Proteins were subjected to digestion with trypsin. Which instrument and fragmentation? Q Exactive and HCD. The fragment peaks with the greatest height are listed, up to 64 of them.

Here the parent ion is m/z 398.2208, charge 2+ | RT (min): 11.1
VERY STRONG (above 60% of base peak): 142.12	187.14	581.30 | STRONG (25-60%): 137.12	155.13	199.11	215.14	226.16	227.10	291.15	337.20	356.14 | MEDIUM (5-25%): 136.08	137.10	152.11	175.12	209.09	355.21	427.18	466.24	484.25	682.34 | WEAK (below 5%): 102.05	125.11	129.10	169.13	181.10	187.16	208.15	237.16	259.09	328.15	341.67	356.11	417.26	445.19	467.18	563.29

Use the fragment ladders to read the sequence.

The precursor, m/z 398.2208 with charge state 2+, has neutral mass 794.427 Da.

y ladder as read from the C-terminus, with water plus a proton (19.018) as the base:
y1 155.13: +136.11 = K(+8.01)
y2 226.16: +71.03 = A
y3 355.21: +129.05 = E
y4 484.25: +129.04 = E
y5 581.30: +97.05 = P
y6 682.34: +101.04 = T
Spacing between the final y ion and MH+: 113.09 = L/I

Match = ITPEEAK(+8), mass (calc.) = 794.427 Da. The masses do not tell L from I, so that choice is not read from the ladders.

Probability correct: 0.99
Ions assigned: 155.13: y1; 226.16: y2; 355.21: y3; 484.25: y4; 581.30: y5; 291.15: y5^2; 682.34: y6; 341.67: y6^2; 215.14: b2; 137.12: y1-H2O; 208.15: y2-H2O; 337.20: y3-H2O; 466.24: y4-H2O; 563.29: y5-H2O; 187.14: a2; 181.10: internal-TP-H2O; 199.11: internal-TP; 209.09: internal-PE-H2O; 227.10: internal-PE; 259.09: internal-EE; 328.15: internal-TPE; 356.14: internal-PEE; 427.18: internal-PEEA; 102.05: E immonium